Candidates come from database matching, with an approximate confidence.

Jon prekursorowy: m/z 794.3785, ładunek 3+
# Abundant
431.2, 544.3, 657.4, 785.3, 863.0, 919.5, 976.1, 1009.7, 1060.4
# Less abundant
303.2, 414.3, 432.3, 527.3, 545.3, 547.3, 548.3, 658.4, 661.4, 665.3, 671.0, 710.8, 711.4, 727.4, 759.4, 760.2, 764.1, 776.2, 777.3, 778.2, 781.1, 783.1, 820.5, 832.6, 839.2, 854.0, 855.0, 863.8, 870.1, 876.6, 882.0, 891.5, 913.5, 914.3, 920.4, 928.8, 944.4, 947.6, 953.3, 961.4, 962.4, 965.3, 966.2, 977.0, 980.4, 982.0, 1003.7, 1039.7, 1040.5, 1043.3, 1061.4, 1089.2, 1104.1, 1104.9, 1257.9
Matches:
* GFVDEDLNAVEEDQYLLQQR: 99%
Mods: none
Molecular formula: C103H157N27O38
Monoisotopic mass: 2380.1183 Da
Precursor error: -1.9 ppm
Cleavages seen: 11 of 19
Taxon: Magallana gigas
Measured neutral mass: 2380.114 Da
Order not fixed by the main ion series: G1-F2, E5-A9, E11-Q14
Ion assignments: {"863.0": "b_15(2+)", "544.3": "y_4", "919.5": "b_16(2+)", "431.2": "y_3", "657.4": "y_5", "976.1": "b_17(2+)", "1060.4": "b_10", "1039.7": "y_17(2+)", "661.4": "y_10(2+)", "820.5": "y_6", "961.4": "b_9", "1089.2": "y_18(2+)", "710.8": "y_11(2+)", "658.4": "y_5 isotope", "1061.4": "b_10 isotope", "545.3": "y_4 isotope", "303.2": "y_2", "962.4": "b_9 isotope", "854.0": "b_15-H2O(2+)", "1104.1": "b_19(2+)", "432.3": "y_3 isotope", "982.0": "y_16(2+)"}

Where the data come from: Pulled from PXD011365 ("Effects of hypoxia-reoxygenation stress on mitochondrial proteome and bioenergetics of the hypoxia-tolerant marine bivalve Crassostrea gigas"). Sample origin: Magallana gigas. The sample: material: gill mitochondria; extract: phosphoprotein-enriched mitochondrial proteins. The digesting enzyme was trypsin. The fragment scans are low resolution (about ±0.5 m/z).